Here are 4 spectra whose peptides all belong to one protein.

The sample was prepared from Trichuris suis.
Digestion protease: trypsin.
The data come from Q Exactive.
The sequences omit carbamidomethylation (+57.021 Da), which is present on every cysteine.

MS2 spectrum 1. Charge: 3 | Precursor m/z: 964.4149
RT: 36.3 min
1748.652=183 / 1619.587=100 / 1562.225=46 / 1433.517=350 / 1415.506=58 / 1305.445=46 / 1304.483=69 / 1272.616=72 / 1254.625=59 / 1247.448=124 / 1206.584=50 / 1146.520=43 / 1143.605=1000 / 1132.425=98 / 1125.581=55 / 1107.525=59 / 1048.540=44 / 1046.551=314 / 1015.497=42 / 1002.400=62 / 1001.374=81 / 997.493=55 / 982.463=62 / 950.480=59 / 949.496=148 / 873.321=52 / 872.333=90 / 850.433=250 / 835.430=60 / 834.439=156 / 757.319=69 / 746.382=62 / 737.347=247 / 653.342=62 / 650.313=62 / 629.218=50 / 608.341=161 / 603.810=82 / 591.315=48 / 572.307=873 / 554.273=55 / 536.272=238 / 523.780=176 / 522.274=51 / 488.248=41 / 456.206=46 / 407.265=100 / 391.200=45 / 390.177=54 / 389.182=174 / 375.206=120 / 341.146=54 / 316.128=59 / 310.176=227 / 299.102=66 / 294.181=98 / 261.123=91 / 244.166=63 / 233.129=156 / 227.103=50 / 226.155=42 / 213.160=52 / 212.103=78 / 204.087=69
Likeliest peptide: KPDDWDDEMDGEWEPPVISNPEYK (confidence 99%)
Peak annotations: 212.103: int(NP), 213.160: int(VI), 226.155: b2, 227.103: int(EP), 294.181: int(PPV), 310.176: y2, 316.128: int(EW), 341.146: int(NPE), 407.265: int(PPVI), 456.206: b4, 523.780: y9++, 536.272: y4, 572.307: y10++, 608.341: int(PPVISN), 629.218: int(PDDWD), 650.313: y5, 737.347: y6, 757.319: b6, 850.433: y7, 872.333: b7, 949.496: y8, 1001.374: b8, 1046.551: y9, 1125.581: y10-H2O, 1132.425: b9, 1143.605: y10, 1247.448: b10, 1254.625: y11-H2O, 1304.483: b11, 1415.506: b12-H2O, 1433.517: b12, 1619.587: b13, 1748.652: b14

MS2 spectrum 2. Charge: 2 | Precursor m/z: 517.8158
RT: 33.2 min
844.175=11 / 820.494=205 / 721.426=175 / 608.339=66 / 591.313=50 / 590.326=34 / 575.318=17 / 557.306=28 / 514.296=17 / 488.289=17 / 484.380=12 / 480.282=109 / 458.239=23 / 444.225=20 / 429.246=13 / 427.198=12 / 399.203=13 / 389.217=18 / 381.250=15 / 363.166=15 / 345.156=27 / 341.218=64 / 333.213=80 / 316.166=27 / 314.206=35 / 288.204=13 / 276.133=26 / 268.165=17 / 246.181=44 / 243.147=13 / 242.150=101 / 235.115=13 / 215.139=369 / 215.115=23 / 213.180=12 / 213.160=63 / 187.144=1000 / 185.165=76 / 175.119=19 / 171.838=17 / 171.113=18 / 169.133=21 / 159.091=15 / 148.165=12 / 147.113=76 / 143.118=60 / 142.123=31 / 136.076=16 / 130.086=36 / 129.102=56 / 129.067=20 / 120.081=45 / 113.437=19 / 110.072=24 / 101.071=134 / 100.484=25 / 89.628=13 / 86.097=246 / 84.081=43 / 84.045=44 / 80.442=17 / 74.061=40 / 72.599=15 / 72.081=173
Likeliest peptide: TLVLQFSVK (confidence 99%)
Peak annotations: 72.081: imm(V), 74.061: a1, 84.045: imm(Q-NH3), 84.081: imm(K-NH3), 86.097: imm(L/I), 101.071: imm(Q), 120.081: imm(F), 129.102: y1-H2O, 130.086: y1-NH3, 147.113: y1, 185.165: int(LV-CO), 187.144: a2, 213.160: int(LV), 215.139: b2, 242.150: int(LQ), 246.181: y2, 276.133: int(QF), 314.206: b3, 333.213: y3, 341.218: int(VLQ), 345.156: int(QFS-H2O), 363.166: int(QFS), 389.217: int(LQF), 480.282: y4, 488.289: int(VLQF), 590.326: y5-H2O, 591.313: y5-NH3, 608.339: y5, 721.426: y6, 820.494: y7

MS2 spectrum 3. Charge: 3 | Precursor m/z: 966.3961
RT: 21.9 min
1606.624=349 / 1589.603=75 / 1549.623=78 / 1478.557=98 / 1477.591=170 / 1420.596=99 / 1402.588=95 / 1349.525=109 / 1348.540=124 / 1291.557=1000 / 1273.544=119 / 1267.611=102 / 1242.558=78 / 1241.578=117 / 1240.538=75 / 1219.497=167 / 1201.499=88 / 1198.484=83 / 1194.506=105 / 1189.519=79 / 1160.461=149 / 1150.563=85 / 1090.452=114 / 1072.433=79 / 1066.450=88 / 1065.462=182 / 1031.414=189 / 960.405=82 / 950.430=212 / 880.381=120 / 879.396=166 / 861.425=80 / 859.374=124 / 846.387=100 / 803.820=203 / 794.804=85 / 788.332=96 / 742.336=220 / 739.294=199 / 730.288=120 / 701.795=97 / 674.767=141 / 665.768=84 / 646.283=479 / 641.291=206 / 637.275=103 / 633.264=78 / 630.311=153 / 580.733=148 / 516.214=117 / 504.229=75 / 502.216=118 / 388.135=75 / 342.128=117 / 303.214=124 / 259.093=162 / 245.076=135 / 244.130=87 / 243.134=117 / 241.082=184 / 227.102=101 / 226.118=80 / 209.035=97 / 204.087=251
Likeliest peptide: KDEEKTDDEEEEEPEDAHTHAGDEL (confidence 99%)
Peak annotations: 226.118: b2-H2O, 227.102: b2-NH3, 241.082: int(EE-H2O), 243.134: y2-H2O, 244.130: b2, 245.076: int(DE), 259.093: int(EE), 342.128: int(PED), 388.135: int(EEE), 502.216: b4, 504.229: y5, 630.311: b5, 637.275: y12-H2O++, 641.291: y6, 646.283: y12++, 665.768: b11-H2O++, 674.767: b11++, 701.795: y13-H2O++, 730.288: b12-H2O++, 739.294: b12++, 742.336: y7, 794.804: b13-H2O++, 803.820: b13++, 846.387: b7, 879.396: y8, 950.430: y9, 960.405: precursor-H2O+++, 1065.462: y10, 1072.433: b9-H2O, 1090.452: b9, 1194.506: y11, 1198.484: y21++, 1201.499: b10-H2O, 1219.497: b10, 1273.544: y12-H2O, 1291.557: y12, 1348.540: b11, 1402.588: y13-H2O, 1420.596: y13, 1477.591: b12, 1549.623: y14, 1589.603: b13-NH3, 1606.624: b13

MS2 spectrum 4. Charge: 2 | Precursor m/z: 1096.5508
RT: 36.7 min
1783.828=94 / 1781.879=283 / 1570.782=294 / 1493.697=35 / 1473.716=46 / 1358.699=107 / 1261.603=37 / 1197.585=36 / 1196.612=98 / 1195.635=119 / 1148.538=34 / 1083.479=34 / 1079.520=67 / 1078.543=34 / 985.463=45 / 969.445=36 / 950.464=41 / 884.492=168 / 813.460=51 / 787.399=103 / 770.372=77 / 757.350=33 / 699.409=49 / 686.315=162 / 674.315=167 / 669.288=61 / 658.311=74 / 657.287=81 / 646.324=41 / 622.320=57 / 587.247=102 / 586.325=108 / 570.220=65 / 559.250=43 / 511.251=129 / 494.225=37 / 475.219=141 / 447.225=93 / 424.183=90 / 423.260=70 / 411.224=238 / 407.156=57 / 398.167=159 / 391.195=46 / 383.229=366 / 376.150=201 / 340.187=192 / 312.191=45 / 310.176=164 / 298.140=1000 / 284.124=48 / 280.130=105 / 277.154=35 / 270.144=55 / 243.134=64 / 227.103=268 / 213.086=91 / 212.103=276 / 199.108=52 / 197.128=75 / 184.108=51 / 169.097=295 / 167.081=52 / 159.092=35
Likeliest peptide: APEIPNPDYVPDANLYIYK (confidence 99%)
Peak annotations: 169.097: b2, 184.108: int(PN-CO), 197.128: int(VP), 199.108: int(PE-CO), 212.103: int(PN), 213.086: int(PD), 227.103: int(PE), 243.134: int(EI), 270.144: a3, 277.154: int(LY), 280.130: b3-H2O, 284.124: int(PDA), 298.140: b3, 310.176: y2, 340.187: int(PEI), 376.150: int(PDY), 383.229: a4, 391.195: int(NLY), 398.167: int(PDAN), 411.224: b4, 423.260: y3, 424.183: int(PNPD), 475.219: int(PDYV), 511.251: int(PDANL), 586.325: y4, 587.247: int(PNPDY), 622.320: b6, 674.315: int(PDANLY), 686.315: int(PNPDYV), 699.409: y5, 884.492: y7, 1195.635: y10, 1358.699: y11, 1473.716: y12, 1493.697: b14, 1570.782: y13, 1781.879: y15

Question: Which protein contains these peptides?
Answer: Calreticulin (M513_10576, A0A085LUB9).

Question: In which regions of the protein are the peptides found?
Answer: TLVLQFSVK (89-97), KPDDWDDEMDGEWEPPVISNPEYK (248-271), APEIPNPDYVPDANLYIYK (290-308), KDEEKTDDEEEEEPEDAHTHAGDEL (380-404).

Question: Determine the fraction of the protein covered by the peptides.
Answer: In residues: 77 of 404, or 19%.